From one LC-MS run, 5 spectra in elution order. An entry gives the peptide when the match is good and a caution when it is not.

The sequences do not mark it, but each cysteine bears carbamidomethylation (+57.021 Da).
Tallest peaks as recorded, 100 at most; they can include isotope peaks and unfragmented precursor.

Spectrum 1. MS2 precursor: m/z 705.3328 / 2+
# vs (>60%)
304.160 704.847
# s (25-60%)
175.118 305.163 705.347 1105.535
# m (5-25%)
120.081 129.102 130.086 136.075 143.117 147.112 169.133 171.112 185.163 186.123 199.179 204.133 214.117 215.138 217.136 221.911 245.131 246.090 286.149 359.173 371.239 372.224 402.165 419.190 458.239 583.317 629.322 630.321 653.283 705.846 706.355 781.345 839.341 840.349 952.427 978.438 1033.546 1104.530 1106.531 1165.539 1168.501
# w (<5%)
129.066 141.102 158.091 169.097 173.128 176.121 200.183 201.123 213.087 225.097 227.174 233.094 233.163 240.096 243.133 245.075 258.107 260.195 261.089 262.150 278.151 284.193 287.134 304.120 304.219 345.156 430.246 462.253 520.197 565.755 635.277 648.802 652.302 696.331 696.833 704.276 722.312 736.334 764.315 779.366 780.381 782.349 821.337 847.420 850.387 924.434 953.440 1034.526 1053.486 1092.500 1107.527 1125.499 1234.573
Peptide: no peptide assigned

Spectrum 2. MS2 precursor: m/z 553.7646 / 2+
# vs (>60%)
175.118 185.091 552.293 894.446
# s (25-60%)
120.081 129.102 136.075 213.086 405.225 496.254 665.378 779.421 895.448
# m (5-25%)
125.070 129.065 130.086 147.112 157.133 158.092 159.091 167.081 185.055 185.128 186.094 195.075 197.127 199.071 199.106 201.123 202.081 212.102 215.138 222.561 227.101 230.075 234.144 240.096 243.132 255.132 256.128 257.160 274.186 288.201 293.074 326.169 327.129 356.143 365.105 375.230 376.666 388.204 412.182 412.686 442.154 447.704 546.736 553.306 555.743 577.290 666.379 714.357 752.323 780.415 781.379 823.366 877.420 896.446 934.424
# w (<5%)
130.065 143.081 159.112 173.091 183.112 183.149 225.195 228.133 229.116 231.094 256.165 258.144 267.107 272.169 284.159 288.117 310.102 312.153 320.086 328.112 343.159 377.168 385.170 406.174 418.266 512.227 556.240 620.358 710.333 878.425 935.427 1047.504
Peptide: DPN[Deamidated]NLFMVR
Est. probability: 0.98
Close rivals: n/a
Interpreted peaks: immonium F 120.081; y_1-NH3 158.092; y_1 175.118; a_2 185.091; a_2 13C 186.094; b_2-H2O 195.075; internal N[Deamidated]N-CO 202.081; b_2 213.086; internal NL 228.133; internal N[Deamidated]N 230.075; y_2-NH3 257.160; y_2 274.186; b_3-H2O 310.102; internal PN[Deamidated]N 327.129; b_3 328.112; internal N[Deamidated]NL 343.159; y_3-NH3 388.204; y_3 405.225; b_4 442.154; y_8^2 496.254; y_5 665.378; y_5 13C 666.379; y_6 779.421; y_7-NH3 877.420; y_7-NH3 13C 878.425; y_7 894.446; y_7 13C 895.448; y_7 13C2 896.446

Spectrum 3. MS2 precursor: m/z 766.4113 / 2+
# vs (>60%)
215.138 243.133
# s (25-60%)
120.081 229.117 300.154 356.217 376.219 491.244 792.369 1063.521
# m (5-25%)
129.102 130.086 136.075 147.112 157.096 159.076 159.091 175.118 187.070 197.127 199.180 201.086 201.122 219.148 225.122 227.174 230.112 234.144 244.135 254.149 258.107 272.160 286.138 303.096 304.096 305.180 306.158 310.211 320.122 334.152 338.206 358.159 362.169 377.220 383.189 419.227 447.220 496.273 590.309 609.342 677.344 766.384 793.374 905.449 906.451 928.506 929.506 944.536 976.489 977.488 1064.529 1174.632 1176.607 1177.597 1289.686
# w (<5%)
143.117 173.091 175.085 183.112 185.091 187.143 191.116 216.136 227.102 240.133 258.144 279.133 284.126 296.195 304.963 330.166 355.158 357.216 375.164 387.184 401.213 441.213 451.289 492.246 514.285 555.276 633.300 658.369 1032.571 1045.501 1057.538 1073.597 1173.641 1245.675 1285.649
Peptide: ELLLSAIDSVN[Deamidated]AASK
Est. probability: 0.99
Close rivals: n/a
Interpreted peaks: y_1-H2O 129.102; y_1-NH3 130.086; y_1 147.112; internal SA 159.076; internal LS-H2O 183.112; internal N[Deamidated]A 187.070; internal LL-CO 199.180; internal LS 201.122; a_2 215.138; y_2-H2O 216.136; b_2-H2O 225.122; internal LL 227.174; internal ID 229.117; internal AAS 230.112; y_2 234.144; b_2 243.133; b_2 13C 244.135; internal LSA-H2O 254.149; internal N[Deamidated]AA 258.107; internal LSA 272.160; internal VN[Deamidated]A 286.138; internal AID 300.154; y_3 305.180; y_7-H2O^2 330.166; b_3-H2O 338.206; b_3 356.217; y_4 376.219; y_4 13C 377.220; internal SAID 387.184; b_4-H2O 451.289; y_5 491.244; y_5 13C 492.246; y_6 590.309; y_7 677.344; y_8 792.369; y_8 13C 793.374; y_9 905.449; y_9 13C 906.451; y_10 976.489; y_10 13C 977.488; y_11 1063.521; y_11 13C 1064.529; y_12 1176.607; y_13 1289.686

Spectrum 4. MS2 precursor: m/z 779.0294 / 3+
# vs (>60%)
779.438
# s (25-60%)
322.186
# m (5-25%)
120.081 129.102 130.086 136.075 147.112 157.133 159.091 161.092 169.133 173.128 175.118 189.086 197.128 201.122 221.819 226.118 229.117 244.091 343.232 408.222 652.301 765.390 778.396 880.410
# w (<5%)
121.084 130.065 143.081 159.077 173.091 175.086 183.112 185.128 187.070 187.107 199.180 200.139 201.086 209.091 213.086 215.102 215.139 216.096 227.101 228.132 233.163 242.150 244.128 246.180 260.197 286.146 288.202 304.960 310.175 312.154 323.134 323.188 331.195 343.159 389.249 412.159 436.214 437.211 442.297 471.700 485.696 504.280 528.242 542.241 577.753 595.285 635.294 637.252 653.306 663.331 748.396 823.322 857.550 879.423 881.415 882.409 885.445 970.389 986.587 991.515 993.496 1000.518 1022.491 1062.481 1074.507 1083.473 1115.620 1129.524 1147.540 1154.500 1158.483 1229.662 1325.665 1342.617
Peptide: STPDGTEHGEFLALDLGGTN[Deamidated]FR
Est. probability: 0.90
Close rivals: n/a
Interpreted peaks: immonium F 120.081; immonium F 13C 121.084; a_2 161.092; y_1 175.118; b_2 189.086; internal GGT 216.096; internal LGG 228.132; y_2 322.186; y_2 13C 323.188; internal DLGG 343.159; y_3 437.211; y_5 595.285; internal PDGTEH 637.252; y_6 652.301; y_6 13C 653.306; y_7 765.390; y_8 880.410; y_8 13C 881.415; y_9 993.496; b_11 1158.483

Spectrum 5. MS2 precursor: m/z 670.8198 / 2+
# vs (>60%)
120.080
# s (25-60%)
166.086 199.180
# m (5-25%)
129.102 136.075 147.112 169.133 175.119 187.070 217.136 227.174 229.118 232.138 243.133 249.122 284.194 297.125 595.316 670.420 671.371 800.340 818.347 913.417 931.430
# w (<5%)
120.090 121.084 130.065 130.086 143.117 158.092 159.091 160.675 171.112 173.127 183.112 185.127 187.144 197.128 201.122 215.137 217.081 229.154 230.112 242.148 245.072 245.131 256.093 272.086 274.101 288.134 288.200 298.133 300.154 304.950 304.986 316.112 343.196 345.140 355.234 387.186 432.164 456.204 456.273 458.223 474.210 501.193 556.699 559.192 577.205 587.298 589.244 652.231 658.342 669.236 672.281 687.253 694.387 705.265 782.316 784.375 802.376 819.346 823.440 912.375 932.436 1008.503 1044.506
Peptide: IIGATDSSGELMF
Est. probability: 0.99
Close rivals: n/a
Interpreted peaks: immonium F 120.080; immonium F 13C 121.084; internal IG-CO 143.117; y_1 166.086; internal IG 171.112; internal GE 187.070; a_2 199.180; internal EL-CO 215.137; internal TD 217.081; internal LM-CO 217.136; b_2 227.174; internal GAT 230.112; internal IGA 242.148; internal EL 243.133; internal LM 245.131; internal SGE-H2O 256.093; internal SGE 274.101; b_3 284.194; y_2 297.125; internal GEL 300.154; internal IGAT 343.196; internal GATD 345.140; b_4 355.234; internal SGEL 387.186; b_5 456.273; b_7 658.342; b_9-H2O 784.375; b_9 802.376; b_10-H2O 913.417; b_10 931.430; b_10 13C 932.436; b_11 1044.506

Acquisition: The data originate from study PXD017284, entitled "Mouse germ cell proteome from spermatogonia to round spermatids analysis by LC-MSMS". The origin of the sample is Mus musculus. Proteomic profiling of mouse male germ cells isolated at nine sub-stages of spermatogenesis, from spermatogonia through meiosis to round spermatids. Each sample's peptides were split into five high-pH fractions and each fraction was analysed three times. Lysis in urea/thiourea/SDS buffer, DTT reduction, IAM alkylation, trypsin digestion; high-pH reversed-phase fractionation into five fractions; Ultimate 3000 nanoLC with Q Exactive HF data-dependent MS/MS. Sample details: material: male germ cells; fraction: fraction 1. The protein sample was treated with trypsin for digestion. Instrument: Q Exactive HF; fragmentation: HCD.